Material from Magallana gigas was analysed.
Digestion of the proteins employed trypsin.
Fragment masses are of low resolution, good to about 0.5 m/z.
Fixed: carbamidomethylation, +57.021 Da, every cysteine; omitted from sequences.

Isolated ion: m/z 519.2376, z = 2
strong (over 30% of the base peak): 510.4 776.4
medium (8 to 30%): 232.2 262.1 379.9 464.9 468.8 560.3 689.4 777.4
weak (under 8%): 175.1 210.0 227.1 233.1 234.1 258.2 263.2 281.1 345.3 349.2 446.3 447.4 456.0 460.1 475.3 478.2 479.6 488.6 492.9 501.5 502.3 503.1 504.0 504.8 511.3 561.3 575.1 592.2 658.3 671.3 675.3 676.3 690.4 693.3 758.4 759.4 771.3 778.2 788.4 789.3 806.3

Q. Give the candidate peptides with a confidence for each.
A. TCSENTIGR
Conf.: 99%
Could also be: n/a

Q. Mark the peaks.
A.
mz,ion
776.4,y7+
510.4,p-H2O++
777.4,y7+ iso1
262.1,b2+
379.9,y7-H2O++
232.2,y2+
468.8,y8++
560.3,y5+
689.4,y6+
446.3,y4+
788.4,b7-H2O+
758.4,y7-H2O+
349.2,b3+
478.2,b4+
690.4,y6+ iso1
561.3,y5+ iso1
234.1,a2+
806.3,b7+
592.2,b5+
447.4,y4+ iso1
693.3,b6+

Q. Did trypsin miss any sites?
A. Count: 0.